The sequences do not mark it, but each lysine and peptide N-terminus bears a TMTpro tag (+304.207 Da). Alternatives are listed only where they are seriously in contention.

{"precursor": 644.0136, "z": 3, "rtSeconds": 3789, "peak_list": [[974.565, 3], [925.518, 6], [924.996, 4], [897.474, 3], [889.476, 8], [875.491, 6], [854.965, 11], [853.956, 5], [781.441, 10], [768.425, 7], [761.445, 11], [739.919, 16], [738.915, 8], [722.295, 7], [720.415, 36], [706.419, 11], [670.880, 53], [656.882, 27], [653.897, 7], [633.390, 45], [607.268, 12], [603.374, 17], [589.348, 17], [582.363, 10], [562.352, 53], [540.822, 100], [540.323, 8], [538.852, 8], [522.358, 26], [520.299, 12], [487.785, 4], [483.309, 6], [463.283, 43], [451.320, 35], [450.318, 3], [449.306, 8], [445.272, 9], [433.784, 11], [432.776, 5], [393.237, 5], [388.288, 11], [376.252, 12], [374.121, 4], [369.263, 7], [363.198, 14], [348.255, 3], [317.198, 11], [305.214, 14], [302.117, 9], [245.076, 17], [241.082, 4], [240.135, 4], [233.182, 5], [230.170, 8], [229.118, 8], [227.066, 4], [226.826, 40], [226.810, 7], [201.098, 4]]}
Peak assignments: 451.320 y1+ +K; 582.363 y2+ +M; 768.425 y4+ +DA; 897.474 y5+ +E; 520.299 b2+ +SQ; 633.390 b3+ +L; 305.214 cleaved tag
Proposed peptides:
1. SQLPGM[Oxidation]VEDAMK, 0.90
Elemental formula: C70[13C]14H142N16[15N]4O26S2; Calculated mass: 1929.0197 Da; Intensity explained: 15%; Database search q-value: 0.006; Order taken from the database: S1-Q2, P4-V7, D9-A10

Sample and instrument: Protease: trypsin. Analysis was carried out on Orbitrap Fusion Lumos.